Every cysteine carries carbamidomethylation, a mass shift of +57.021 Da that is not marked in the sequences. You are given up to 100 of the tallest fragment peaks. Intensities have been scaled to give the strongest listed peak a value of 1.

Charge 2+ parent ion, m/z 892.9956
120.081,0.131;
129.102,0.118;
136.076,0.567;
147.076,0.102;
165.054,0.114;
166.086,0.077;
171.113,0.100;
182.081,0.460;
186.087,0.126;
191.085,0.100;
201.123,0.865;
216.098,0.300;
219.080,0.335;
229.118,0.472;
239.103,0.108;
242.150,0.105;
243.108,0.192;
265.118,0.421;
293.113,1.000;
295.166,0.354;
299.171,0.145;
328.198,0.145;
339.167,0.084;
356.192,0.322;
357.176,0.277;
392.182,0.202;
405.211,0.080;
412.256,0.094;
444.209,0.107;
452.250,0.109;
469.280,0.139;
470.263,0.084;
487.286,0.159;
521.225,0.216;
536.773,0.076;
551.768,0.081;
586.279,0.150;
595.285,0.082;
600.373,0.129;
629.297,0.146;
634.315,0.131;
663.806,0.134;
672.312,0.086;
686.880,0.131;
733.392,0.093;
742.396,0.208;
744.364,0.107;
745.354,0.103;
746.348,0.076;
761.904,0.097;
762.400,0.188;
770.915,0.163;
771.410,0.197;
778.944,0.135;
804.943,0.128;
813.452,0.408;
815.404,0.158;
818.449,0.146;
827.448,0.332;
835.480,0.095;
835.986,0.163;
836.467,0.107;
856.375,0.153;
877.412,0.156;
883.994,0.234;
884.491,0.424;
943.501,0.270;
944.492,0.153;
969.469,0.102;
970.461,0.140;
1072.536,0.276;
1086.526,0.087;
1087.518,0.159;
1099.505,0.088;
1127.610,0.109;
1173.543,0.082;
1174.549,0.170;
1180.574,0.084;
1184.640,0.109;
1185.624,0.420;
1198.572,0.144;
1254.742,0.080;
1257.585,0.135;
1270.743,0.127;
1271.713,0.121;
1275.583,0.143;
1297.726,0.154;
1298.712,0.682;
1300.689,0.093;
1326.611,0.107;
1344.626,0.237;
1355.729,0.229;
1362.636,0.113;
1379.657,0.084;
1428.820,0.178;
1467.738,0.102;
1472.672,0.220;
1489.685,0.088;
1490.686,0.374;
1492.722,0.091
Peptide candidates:
  DIQSSGRAKELLGQGLL	0.99
Molecular formula: C76H133N23O26 | Error: -1.4 ppm | Intensity explained: 42% | Backbone bonds with an ion: 15 of 16 | Measured neutral mass: 1783.977 Da
Matched peaks: 201.123 -> a2, 229.118 -> b2, 243.108 -> int. GQG, 299.171 -> int. LGQ, 339.167 -> b3-H2O, 356.192 -> int. LGQG, 357.176 -> b3, 412.256 -> y4-H2O, 444.209 -> b4, 470.263 -> y5-NH3, 487.286 -> y5, 536.773 -> b10(2+), 600.373 -> y6, 733.392 -> b14-H2O(2+), 742.396 -> b14(2+), 744.364 -> b7, 761.904 -> b15-H2O(2+), 762.400 -> b15-NH3(2+), 770.915 -> b15(2+), 771.410 -> b15(2+) 13C, 778.944 -> y15(2+), 815.404 -> b8, 818.449 -> b16-H2O(2+), 827.448 -> b16(2+), 835.480 -> y16(2+), 835.986 -> y16(2+) 13C, 883.994 -> parent-H2O(2+), 884.491 -> parent-NH3(2+), 943.501 -> b9, 1072.536 -> b10, 1185.624 -> b11, 1254.742 -> y12, 1298.712 -> b12, 1355.729 -> b13, 1428.820 -> y14

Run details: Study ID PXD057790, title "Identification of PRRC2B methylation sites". Species: Homo sapiens. Anti-HA immunoprecipitation from HEK 293T cells; S-trap digestion with chymotrypsin, reduction and alkylation, Oasis HLB cleanup; nanoAcquity nanoLC on Q Exactive Plus, DDA Top10; Proteome Discoverer search for arginine methylation. The sample: strain: HEK 293T; extract: chymotrypsin digest. Proteins were proteolysed with chymotrypsin. Fragmentation: HCD.